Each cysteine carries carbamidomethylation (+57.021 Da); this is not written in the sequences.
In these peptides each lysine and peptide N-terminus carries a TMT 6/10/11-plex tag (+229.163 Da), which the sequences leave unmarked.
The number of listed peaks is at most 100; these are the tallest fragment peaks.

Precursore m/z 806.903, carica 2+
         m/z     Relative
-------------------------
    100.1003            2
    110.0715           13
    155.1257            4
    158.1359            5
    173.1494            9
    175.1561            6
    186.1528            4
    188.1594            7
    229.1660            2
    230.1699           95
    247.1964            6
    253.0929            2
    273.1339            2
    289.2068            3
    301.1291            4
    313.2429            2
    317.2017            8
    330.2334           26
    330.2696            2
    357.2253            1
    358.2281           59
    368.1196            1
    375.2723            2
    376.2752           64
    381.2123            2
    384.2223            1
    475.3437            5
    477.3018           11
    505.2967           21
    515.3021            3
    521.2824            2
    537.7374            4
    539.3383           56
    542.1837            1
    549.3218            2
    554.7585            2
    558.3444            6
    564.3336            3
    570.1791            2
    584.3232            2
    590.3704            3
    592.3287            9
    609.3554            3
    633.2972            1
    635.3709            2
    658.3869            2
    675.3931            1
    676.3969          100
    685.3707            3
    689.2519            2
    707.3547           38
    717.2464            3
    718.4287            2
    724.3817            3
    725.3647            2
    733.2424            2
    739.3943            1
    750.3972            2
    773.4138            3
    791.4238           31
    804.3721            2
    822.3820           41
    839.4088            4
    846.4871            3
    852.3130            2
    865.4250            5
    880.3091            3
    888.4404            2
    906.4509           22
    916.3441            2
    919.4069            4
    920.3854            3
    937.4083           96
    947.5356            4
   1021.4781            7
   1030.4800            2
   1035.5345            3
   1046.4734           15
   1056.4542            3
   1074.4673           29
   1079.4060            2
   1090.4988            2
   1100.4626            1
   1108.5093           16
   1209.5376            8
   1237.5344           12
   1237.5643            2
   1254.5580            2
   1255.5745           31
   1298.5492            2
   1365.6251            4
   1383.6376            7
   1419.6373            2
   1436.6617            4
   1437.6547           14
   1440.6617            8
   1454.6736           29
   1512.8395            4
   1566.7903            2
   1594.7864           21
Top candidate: QFSDDDHYK [very strong, 99%]
Modified residues: only the fixed ones; Chemical formula: C66[13C]8H107N15[15N]2O23; Theoretical neutral mass: 1611.7935 Da; Share of listed intensity explained: 77%; Cleavages seen: 8 of 8; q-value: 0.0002; Protein match: Transcription antitermination protein NusB (nusB, P65577); Residues: 110-118; Taxon: Staphylococcus aureus; Precursor neutral mass: 1611.791 Da
Identified fragments:
ion	m/z
y1	376.2752
y2	539.3383
y3	676.3969
y4	791.4238
y5	906.4509
y6	1021.4781
y7	1108.5093
y7++	554.7585
y8	1255.5745
b1	358.2281
b2	505.2967
b3	592.3287
b4	707.3547
b5	822.3820
b6	937.4083
b7	1074.4673
b7++	537.7374
b8	1237.5344
y3-H2O	658.3869
y4-H2O	773.4138
y5-H2O	888.4404
y7-H2O	1090.4988
y8-H2O	1237.5643
b5-H2O	804.3721
b6-H2O	919.4069
b6-NH3	920.3854
b7-H2O	1056.4542
a1	330.2334
a2	477.3018
a3	564.3336
a7	1046.4734
a8	1209.5376
internal-DH	253.0929
internal-HY-CO	273.1339
internal-HY	301.1291
internal-DDH	368.1196
imm(H)	110.0715
whole tag	230.1699

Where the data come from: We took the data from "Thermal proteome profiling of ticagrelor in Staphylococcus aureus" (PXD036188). Derived from Staphylococcus aureus. Experimental condition: tmt mix: ticagrelor doses and temperatures (2D thermal proteome profiling). Digestion enzyme: trypsin. Instrument = Q Exactive.